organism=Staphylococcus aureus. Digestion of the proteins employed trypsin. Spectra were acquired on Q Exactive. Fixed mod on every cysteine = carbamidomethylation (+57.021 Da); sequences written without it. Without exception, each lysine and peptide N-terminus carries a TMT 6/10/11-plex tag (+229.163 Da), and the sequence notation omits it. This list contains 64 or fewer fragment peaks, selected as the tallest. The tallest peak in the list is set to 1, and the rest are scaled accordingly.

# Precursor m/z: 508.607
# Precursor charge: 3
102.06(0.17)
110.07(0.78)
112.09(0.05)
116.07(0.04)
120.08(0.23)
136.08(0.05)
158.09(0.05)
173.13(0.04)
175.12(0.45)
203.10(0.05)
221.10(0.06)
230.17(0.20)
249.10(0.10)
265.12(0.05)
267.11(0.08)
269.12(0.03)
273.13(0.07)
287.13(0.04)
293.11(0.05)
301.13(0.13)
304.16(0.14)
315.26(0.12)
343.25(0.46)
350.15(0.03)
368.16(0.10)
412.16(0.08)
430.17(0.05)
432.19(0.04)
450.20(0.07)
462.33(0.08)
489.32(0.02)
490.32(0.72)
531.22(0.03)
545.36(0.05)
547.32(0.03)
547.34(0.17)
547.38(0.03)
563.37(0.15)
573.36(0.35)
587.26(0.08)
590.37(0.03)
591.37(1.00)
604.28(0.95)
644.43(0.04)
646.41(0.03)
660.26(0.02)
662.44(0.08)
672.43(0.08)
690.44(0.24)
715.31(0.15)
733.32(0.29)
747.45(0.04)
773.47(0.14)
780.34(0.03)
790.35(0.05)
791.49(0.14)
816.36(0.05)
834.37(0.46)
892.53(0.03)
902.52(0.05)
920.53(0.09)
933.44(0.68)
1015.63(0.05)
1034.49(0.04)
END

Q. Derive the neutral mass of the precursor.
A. 1522.799 Da, obtained as 3 × (m/z − 1.00728).

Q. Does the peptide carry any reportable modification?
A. No, none to report.

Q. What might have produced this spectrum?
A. LFTVTEHYER
Confidence: confident, 99%

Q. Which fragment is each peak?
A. y1 (175.12); y2 (304.16); y4 (604.28); y5 (733.32); y6 (834.37); y7 (933.44); y8 (1034.49); b1 (343.25); b2 (490.32); b3 (591.37); b4 (690.44); b5 (791.49); b6 (920.53); y1-NH3 (158.09); y2-NH3 (287.13); y3-NH3 (450.20); y4-NH3 (587.26); y5-H2O (715.31); y6-H2O (816.36); b3-H2O (573.36); b4-H2O (672.43); b5-H2O (773.47); b6-H2O (902.52); a1 (315.26); a2 (462.33); a3 (563.37); a4 (662.44); a6 (892.53); int EH-H2O (249.10); int YE-CO (265.12); int EH (267.11); int HY-CO (273.13); int YE (293.11); int HY (301.13); int TEH-H2O (350.15); int TEH (368.16); int EHY-H2O (412.16); int EHY (430.17); int TEHY (531.22); E immonium (102.06); H immonium (110.07); R-NH3 immonium (112.09); F immonium (120.08); Y immonium (136.08); intact tag (230.17)

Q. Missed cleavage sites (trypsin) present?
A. Zero.